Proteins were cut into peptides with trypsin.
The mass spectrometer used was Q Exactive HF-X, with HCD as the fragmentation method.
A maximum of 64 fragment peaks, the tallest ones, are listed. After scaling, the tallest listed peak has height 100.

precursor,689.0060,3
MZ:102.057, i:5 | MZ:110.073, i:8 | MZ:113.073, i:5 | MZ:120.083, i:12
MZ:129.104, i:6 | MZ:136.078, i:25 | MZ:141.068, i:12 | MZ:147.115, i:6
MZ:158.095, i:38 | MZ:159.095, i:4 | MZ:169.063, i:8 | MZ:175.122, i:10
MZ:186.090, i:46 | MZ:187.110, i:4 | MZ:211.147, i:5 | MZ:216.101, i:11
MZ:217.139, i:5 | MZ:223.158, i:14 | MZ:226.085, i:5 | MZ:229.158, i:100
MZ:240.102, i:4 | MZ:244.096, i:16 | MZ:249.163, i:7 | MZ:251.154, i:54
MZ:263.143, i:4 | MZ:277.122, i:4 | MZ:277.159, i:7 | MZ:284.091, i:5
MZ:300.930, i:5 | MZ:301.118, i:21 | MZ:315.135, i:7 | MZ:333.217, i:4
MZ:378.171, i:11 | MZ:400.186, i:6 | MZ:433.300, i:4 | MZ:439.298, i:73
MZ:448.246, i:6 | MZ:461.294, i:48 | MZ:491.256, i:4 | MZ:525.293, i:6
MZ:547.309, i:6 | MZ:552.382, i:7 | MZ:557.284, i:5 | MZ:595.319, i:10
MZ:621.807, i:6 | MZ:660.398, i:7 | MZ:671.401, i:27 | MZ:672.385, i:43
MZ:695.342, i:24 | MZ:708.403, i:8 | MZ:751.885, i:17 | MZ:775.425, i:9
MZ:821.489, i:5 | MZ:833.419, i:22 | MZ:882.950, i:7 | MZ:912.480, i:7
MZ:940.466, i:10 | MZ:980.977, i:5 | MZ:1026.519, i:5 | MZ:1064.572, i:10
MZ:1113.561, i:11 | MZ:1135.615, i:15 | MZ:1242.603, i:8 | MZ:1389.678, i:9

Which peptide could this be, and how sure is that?
- NADVYLFESNHDIQMLR - 99%

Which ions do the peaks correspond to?
- 186.090: b2
- 158.095: a2
- 136.078: Y immonium
- 695.342: y11++
- 833.419: y13++
- 301.118: b3
- 751.885: y12++
- 120.083: F immonium
- 1113.561: y9
- 378.171: int DVY
- 175.122: y1
- 940.466: y15++
- 1389.678: y11
- 775.425: y6
- 110.073: H immonium
- 169.063: b2-NH3
- 1242.603: y10
- 912.480: y7
- 660.398: y5
- 882.950: y14++
- 621.807: y10++
- 547.309: y4
- 400.186: b4
- 557.284: y9++
- 1026.519: y8
- 284.091: b3-NH3
- 102.057: E immonium
- 491.256: int DVYL
Probable second peptide in the scan: NEADQLIFSVDK (2+, m/z 689.85): y1 147.115, b2 244.096, b3 315.135, y4 448.246, y5 595.319, y6 708.403, y7 821.489, y9 1064.572, y10 1135.615